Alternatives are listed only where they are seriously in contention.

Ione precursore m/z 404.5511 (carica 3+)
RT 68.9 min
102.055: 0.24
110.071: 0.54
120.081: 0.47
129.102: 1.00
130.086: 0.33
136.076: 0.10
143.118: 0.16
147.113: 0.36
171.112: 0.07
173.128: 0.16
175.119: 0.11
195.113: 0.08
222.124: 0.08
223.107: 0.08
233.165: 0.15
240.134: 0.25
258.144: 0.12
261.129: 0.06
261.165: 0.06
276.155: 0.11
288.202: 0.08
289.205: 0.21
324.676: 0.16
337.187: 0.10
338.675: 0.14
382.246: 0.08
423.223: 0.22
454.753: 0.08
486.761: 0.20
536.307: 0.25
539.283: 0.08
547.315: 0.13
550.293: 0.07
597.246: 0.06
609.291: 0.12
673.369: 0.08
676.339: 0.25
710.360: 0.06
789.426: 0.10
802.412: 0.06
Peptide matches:
* (-17.03)-QKGLEHLFEK (confidence 99%)
Modifications: cyclisation to pyroglutamate on the N-terminus
Theoretical neutral mass: 1210.6346 Da
Error: -2.6 ppm
Share of listed intensity explained: 75%
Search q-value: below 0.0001
Observed mass: 1210.631 Da
Residues whose order the peaks leave open: Q1-K2, G3-L4
Annotated peaks:
129.102 → y1-H2O
110.071 → imm H
120.081 → imm F
147.113 → y1
130.086 → y1-NH3
676.339 → b6
536.307 → y4
240.134 → b2
102.055 → imm E
423.223 → y3
486.761 → y8++
143.118 → internal GL-CO
338.675 → b6++
258.144 → y2-H2O
276.155 → y2
337.187 → y5++
789.426 → b7
539.283 → b5
222.124 → b2-H2O
223.107 → b2-NH3
673.369 → y5
171.112 → internal GL
802.412 → y6

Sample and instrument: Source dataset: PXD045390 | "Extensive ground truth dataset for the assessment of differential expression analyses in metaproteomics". Cleavage enzyme: trypsin. MS2 spectra: HCD, acquired on Orbitrap Exploris 480.